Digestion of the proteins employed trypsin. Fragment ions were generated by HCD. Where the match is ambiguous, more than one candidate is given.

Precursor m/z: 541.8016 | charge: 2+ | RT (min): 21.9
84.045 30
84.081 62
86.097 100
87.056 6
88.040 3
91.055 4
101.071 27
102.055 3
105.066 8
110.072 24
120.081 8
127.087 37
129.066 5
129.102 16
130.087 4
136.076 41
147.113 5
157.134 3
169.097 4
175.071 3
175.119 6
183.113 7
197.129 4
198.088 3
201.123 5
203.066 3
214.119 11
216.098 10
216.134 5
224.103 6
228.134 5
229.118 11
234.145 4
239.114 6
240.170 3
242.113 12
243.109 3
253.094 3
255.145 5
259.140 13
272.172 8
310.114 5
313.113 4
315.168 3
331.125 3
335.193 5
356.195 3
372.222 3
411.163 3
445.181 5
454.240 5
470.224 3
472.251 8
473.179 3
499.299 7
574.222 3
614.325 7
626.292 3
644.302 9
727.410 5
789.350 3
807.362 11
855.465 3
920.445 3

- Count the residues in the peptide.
  Its length is 9 residues.

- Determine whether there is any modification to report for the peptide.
  No, there is none to report.

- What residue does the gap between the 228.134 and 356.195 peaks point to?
  That is a gap of 128.061, so it matches glutamine (Q) (residue mass 128.059).

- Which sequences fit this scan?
  LNQLDQVPR
Probability correct: 99%
Also possible: nothing close

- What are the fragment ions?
  175.119  y1
272.172  y2
499.299  y4
614.325  y5
727.410  y6
855.465  y7
228.134  b2
356.195  b3
255.145  y2-NH3
84.045  Q-NH3 immonium
86.097  L/I immonium
87.056  N immonium
88.040  D immonium
101.071  Q immonium

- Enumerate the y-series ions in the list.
  y1, y2, y4, y5, y6 and y7.